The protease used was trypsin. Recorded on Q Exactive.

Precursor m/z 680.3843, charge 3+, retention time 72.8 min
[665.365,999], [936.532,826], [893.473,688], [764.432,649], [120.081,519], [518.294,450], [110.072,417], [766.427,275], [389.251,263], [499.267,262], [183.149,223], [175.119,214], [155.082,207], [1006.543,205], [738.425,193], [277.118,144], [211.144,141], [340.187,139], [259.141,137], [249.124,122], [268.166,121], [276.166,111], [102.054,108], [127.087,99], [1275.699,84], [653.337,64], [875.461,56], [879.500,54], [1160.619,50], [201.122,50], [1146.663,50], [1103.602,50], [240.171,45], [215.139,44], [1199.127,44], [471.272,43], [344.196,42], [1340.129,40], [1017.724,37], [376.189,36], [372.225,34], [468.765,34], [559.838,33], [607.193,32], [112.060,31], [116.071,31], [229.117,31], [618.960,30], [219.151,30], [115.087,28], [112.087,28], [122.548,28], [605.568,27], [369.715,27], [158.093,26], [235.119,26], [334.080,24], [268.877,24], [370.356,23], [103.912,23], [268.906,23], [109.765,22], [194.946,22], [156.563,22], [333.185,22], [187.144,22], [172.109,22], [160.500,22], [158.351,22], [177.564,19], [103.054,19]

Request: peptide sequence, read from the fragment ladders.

The neutral mass of the precursor (m/z 680.3843, 3+) is 2038.131 Da.

Starting from water plus a proton (19.018), the y series reads from the C-terminus:
y1 175.119: +156.101 = R
y2 276.166: +101.047 = T
y3 389.251: +113.085 = L/I
y4 518.294: +129.043 = E
y5 665.365: +147.071 = F
y6 764.432: +99.067 = V
y7 893.473: +129.041 = E
y8 1006.543: +113.070 = L/I
y9 1103.602: +97.059 = P
y10 1160.619: +57.017 = G
Gap between the last y ion and the whole peptide (MH+): 878.52 = residues left unassigned

b series, reading in from the N-terminus, initial value a proton (1.007):
b2 249.124: +248.117 = perhaps F + T (order unknown)
b4 499.267: +250.143 = perhaps H + L/I (order unknown)
b6 653.337: +154.070 = perhaps G + P (order unknown)
b7 766.427: +113.090 = L/I
b8 879.500: +113.073 = L/I
b9 936.532: +57.032 = G
b11 1146.663: +210.131 = perhaps L/I + P (order unknown)
b12 1275.699: +129.036 = E

From these steps alone: <gap 248.117><gap 250.143><gap 154.070>LLGPLEVFELTR. Leu and Ile weigh the same, so both are written L.

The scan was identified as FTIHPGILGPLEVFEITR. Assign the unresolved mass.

FT accounts for the 248.117 gap (calc. 248.116).
IH accounts for the 250.143 gap (calc. 250.143).
PG accounts for the 154.070 gap (calc. 154.074).
Peptide mass: 2038.125 Da (calculated).

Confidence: confident, 99%
Assignments:
y(1) 175.119
y(2) 276.166
y(3) 389.251
y(4) 518.294
y(5) 665.365
y(5)^2 333.185
y(6) 764.432
y(7) 893.473
y(8) 1006.543
y(9) 1103.602
y(10) 1160.619
b(2) 249.124
b(4) 499.267
b(6) 653.337
b(7) 766.427
b(8) 879.500
b(9) 936.532
b(9)^2 468.765
b(11) 1146.663
b(12) 1275.699
y(1)-NH3 158.093
y(2)-NH3 259.141
y(3)-NH3 372.225
y(7)-H2O 875.461
b(3)-H2O 344.196
a(4) 471.272
a(7) 738.425
int. PG-CO 127.087
int. PG 155.082
int. PL-CO 183.149
int. TI-CO 187.144
int. EV-CO 201.122
int. PL 211.144
int. TI 215.139
int. EV 229.117
int. HP 235.119
int. PGI 268.166
int. FE 277.118
int. PLE 340.187
int. EVF 376.189
imm(E) 102.054
imm(H) 110.072
imm(R-NH3) 112.087
imm(F) 120.081